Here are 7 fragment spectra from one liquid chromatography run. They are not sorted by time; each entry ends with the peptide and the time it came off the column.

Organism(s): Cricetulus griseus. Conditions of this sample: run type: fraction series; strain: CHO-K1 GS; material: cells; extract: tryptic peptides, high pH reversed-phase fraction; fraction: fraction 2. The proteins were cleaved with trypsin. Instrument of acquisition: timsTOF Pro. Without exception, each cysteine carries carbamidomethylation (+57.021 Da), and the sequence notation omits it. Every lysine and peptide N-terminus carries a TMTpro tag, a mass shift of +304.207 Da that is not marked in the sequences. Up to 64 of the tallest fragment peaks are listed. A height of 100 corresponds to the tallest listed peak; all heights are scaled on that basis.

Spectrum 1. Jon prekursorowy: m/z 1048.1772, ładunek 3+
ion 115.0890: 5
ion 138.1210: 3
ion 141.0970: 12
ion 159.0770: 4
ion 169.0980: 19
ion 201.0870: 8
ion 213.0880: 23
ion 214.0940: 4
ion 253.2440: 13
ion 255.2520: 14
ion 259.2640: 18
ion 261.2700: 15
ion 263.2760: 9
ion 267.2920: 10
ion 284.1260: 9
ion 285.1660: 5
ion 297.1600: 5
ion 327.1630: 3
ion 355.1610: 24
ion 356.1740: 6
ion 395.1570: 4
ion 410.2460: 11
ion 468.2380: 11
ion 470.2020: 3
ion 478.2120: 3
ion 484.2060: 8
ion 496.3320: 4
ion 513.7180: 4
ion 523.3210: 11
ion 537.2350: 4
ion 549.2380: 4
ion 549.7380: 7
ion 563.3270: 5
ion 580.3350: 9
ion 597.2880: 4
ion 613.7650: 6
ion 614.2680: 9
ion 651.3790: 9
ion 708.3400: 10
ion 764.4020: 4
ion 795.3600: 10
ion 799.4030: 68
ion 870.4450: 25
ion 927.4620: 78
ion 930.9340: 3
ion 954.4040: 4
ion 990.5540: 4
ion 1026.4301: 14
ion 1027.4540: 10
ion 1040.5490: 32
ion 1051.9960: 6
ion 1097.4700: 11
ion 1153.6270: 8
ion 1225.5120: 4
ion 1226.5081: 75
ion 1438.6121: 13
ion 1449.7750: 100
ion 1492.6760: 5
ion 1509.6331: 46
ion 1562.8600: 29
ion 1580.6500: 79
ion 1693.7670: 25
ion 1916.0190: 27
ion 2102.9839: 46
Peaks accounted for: y8 799.4030, y9 +A 870.4450, y10 +G 927.4620, y11 +L 1040.5490, y12 +L 1153.6270, y15 +PAQ 1449.7750, y16 +L 1562.8600, b4 708.3400, b5 +S 795.3600, b7 +CA 1026.4301, b8 +A 1097.4700, b9 +E 1226.5081, b11 +PD 1438.6121, b12 +A 1509.6331, b13 +A 1580.6500, b14 +L 1693.7670, b18 2102.9839, int(AS) 159.0770, int(PA) 169.0980, int(AE) 201.0870, int(PD) 213.0880, int(PDA) 284.1260, int(PDAA) 355.1610, int(PAQLL) 523.3210, int(PD)+i 214.0940
Possible identities:
#1 DCGASCAAEPDAALPAQLLGAPQSASGPR	99%
RT: 125.2 min

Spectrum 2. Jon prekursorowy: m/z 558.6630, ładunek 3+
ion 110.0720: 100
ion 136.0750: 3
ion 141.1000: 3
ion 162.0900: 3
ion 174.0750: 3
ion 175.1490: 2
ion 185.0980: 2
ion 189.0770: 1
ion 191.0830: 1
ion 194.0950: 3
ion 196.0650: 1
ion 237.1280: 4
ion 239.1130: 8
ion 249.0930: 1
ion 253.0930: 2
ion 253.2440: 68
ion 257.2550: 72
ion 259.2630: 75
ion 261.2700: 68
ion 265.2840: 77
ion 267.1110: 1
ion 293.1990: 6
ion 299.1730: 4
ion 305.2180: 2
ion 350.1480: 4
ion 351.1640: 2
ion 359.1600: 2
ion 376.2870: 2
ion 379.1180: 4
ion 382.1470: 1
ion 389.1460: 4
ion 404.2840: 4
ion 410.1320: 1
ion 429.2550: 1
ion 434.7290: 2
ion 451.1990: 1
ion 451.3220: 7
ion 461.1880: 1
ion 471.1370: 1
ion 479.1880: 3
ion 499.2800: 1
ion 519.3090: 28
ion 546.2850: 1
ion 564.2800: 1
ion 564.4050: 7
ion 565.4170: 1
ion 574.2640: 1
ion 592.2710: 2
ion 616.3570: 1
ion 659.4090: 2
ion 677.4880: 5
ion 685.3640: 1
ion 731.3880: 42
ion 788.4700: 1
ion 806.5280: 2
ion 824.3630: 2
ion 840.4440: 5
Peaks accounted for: y1 +K 451.3220, y2 +I 564.4050, y3 +L 677.4880, y4 +E 806.5280, b1 +V 404.2840, b2 +D 519.3090, b3 +P 616.3570, b4 +D 731.3880, b5(2+) +H 434.7290, a1 376.2870, int(PDH) 350.1480, int(PDHE) 479.1880, int(PDHEL) 592.2710, H immonium 110.0720
Possible identities:
#1 VDPDHELIK	99%
RT: 87.1 min

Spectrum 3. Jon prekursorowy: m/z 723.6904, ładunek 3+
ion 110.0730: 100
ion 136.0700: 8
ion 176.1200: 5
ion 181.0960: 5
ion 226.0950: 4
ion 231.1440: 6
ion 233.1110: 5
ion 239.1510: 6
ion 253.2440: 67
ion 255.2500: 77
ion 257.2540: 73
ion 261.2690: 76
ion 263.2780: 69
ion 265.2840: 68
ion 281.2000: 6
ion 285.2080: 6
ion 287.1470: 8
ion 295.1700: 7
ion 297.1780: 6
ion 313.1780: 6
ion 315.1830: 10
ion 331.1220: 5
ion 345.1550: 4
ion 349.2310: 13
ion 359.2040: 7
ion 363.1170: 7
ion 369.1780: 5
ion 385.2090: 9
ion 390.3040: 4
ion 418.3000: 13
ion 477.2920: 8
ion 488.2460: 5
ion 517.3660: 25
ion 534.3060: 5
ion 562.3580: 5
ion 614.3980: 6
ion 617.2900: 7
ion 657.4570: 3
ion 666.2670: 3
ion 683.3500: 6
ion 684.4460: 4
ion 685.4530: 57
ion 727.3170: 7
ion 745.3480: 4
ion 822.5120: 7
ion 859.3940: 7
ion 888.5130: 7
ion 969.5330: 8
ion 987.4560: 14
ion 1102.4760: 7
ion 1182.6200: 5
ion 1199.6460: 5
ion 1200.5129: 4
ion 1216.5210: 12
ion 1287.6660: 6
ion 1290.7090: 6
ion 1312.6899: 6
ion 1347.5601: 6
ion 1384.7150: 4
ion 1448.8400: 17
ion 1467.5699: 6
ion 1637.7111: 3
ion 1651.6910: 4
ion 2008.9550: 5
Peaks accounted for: y3 +PSR 359.2040, y4 +E 488.2460, y5 +E 617.2900, y6 +Q 745.3480, y7 +N 859.3940, y8 +Q 987.4560, y9 +D 1102.4760, y10 +N 1216.5210, y11 +M 1347.5601, b1 +I 418.3000, b2 +V 517.3660, b4 +PA 685.4530, b5 +H 822.5120, b7(2+) +MN 534.3060, b8 +D 1182.6200, a1 390.3040, int(PAHMND) 666.2670, H immonium 110.0730
Possible identities:
#1 IVPAHMNDQNQEEPSR	99%
RT: 64.5 min

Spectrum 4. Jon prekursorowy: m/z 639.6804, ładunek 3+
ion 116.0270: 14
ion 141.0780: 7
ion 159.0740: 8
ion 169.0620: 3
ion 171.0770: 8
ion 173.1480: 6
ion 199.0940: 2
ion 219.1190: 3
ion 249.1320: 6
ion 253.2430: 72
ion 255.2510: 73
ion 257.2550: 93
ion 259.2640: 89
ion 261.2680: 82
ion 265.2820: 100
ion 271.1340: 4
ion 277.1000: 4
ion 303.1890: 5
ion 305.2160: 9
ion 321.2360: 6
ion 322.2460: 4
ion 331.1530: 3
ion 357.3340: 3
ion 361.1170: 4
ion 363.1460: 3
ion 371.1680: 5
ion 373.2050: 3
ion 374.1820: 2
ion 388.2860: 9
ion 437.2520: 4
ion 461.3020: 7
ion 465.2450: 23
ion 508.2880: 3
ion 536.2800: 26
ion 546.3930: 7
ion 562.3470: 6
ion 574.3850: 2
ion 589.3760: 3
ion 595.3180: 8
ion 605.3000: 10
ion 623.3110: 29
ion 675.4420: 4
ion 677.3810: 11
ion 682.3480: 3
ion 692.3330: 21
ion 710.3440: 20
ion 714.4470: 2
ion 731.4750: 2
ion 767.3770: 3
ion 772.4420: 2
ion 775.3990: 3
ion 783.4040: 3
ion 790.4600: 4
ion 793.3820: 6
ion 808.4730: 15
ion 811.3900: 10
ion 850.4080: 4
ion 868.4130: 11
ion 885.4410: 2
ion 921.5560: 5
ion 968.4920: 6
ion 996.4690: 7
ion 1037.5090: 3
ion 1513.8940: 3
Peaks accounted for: y4 808.4730, y5 +L 921.5560, b1 +C 465.2450, b2 +A 536.2800, b3 +S 623.3110, b4 +S 710.3440, b5 +T 811.3900, b6 +G 868.4130, b7 +Q 996.4690, y4-H2O 790.4600, b3-H2O 605.3000, b4-H2O 692.3330, b5-H2O 793.3820, b6-H2O 850.4080, a1 437.2520, a2 508.2880, a3 595.3180, a4 682.3480, int(KED) 677.3810, int(GQLK) 731.4750, intact tag 305.2160
Possible identities:
#1 CASSTGQLKEDL	99%
RT: 92.3 min

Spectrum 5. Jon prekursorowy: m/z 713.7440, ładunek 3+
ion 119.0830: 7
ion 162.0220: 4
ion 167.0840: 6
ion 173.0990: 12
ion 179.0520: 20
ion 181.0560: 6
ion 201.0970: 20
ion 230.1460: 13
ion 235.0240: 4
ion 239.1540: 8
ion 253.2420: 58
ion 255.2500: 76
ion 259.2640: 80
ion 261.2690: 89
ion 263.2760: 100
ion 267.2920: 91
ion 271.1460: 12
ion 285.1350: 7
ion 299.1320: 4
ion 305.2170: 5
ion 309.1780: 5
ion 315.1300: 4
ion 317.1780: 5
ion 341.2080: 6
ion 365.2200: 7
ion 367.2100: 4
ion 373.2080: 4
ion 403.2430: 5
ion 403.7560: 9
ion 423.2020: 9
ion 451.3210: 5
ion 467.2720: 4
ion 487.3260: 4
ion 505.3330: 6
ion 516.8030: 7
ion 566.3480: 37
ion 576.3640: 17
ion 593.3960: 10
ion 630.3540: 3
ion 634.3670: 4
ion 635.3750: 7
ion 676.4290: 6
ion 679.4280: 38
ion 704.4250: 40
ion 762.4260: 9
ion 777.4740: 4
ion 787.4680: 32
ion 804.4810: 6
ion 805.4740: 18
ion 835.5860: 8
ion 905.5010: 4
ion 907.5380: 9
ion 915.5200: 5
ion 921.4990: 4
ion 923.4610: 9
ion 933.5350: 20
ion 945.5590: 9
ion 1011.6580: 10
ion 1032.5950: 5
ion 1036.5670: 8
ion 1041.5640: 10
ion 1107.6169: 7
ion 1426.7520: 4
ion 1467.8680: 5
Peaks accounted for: y1 +K 451.3210, y2 +D 566.3480, y3 +L 679.4280, y5 +DI 907.5380, y6 +E 1036.5670, y7 +A 1107.6169, b2 +LS 505.3330, b3 +A 576.3640, b4 +Q 704.4250, b5 +T 805.4740, b6 +Q 933.5350, b7 +V 1032.5950, b2-H2O 487.3260, b5-H2O 787.4680, b6-H2O 915.5200, a4 676.4290, a5 777.4740
Possible identities:
#1 LSAQTQVAEDILDK	99%
RT: 132.7 min

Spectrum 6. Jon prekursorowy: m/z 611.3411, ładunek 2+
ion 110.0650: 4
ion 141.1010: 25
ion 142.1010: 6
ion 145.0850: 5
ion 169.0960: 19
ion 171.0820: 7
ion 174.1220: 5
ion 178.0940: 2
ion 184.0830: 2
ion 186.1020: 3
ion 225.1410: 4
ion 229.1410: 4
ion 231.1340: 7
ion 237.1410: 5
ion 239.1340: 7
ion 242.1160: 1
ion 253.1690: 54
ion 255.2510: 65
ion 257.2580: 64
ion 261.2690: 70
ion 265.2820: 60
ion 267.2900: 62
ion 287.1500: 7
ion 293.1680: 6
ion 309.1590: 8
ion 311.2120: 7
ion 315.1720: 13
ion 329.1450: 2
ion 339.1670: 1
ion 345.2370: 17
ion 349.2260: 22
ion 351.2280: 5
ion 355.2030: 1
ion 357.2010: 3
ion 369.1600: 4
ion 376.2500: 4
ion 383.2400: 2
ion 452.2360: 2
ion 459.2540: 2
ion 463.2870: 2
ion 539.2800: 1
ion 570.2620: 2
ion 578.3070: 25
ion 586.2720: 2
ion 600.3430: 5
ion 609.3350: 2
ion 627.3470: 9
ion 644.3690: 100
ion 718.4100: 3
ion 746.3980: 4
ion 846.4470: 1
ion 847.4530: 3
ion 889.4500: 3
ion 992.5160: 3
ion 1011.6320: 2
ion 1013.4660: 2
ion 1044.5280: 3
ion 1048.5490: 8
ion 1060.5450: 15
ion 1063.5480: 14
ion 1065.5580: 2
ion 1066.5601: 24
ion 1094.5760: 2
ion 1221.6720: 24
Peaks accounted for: y6 644.3690, b1 +A 376.2500, b2 +S 463.2870, b3 +D 578.3070, b5 +PA 746.3980, b6 +T 847.4530, y4-NH3 459.2540, y6-NH3 627.3470, precursor 1221.6720
Possible identities:
#1 ASDPATSLR	95%
RT: 56.5 min

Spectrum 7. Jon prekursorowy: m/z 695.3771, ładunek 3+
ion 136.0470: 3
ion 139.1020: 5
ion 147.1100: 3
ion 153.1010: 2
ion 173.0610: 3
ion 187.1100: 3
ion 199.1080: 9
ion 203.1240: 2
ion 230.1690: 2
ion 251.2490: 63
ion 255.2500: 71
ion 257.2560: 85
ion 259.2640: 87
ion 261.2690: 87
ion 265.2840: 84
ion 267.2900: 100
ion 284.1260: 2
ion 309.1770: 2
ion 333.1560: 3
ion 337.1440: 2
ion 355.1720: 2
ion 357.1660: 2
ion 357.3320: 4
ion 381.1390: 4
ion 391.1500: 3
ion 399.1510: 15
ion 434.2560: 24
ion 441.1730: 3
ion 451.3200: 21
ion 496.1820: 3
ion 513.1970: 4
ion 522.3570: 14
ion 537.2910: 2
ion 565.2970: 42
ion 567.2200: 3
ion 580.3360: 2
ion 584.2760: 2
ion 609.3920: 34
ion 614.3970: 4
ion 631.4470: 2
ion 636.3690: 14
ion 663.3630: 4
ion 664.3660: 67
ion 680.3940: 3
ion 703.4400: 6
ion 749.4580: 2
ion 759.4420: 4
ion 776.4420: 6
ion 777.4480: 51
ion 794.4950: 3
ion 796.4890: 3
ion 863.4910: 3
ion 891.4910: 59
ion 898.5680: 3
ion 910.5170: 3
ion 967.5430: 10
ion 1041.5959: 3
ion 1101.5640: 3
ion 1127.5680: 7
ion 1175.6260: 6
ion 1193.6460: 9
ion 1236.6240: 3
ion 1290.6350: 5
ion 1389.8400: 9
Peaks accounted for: y1 +K 451.3200, y2 +A 522.3570, y3 +S 609.3920, y6 +DVS 910.5170, y7 +G 967.5430, y9 +PE 1193.6460, b1 +E 434.2560, b2 +M 565.2970, b3 +V 664.3660, b4 +L 777.4480, b5 +N 891.4910, y9-H2O 1175.6260, y10-NH3 1290.6350, b4-H2O 759.4420, a3 636.3690, a4 749.4580, int(PEG) 284.1260, int(PEGD) 399.1510
Possible identities:
#1 EMVLNPEGDVSSAK	99%
RT: 105.3 min